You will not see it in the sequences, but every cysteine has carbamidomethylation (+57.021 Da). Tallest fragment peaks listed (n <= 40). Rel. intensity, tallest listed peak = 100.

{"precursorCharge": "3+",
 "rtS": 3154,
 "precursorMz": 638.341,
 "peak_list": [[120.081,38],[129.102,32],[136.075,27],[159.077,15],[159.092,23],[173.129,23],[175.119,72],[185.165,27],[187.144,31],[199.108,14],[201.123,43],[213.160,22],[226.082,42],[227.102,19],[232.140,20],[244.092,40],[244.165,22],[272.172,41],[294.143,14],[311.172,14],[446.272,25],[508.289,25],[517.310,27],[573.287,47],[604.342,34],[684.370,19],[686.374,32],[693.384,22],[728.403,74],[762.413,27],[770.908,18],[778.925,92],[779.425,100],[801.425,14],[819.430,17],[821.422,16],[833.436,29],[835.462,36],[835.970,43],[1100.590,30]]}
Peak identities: {"y1": 175.119, "y4": 573.287, "y5": 686.374, "y6": 833.436, "y9": 1100.590, "y12++": 728.403, "y13++": 778.925, "y14++": 835.462, "b2": 244.092, "b14++": 801.425, "y11-NH3++": 684.370, "b2-H2O": 226.082, "Imm-F": 120.081, "y13++ M+1": 779.425, "y14++ M+1": 835.970}
Candidate peptides:
1) ENLTAQRPAVFIFNHR (confidence 99%)
Molecular formula: C86H133N27O23
Theoretical neutral mass: 1912.0068 Da
Neutral mass: 1912.001 Da
Order taken from the database: E1-N2, A5-R7, P8-V10, F13-N14

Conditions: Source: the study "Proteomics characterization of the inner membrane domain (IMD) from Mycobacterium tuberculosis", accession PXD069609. In terms of species, the sample is from Mycobacterium tuberculosis TBR27. Recorded for this sample: material: inner membrane domain fraction; medium: Middlebrook 7H9 with OADC. Enzymatic digestion was performed using trypsin. Which instrument? Q Exactive.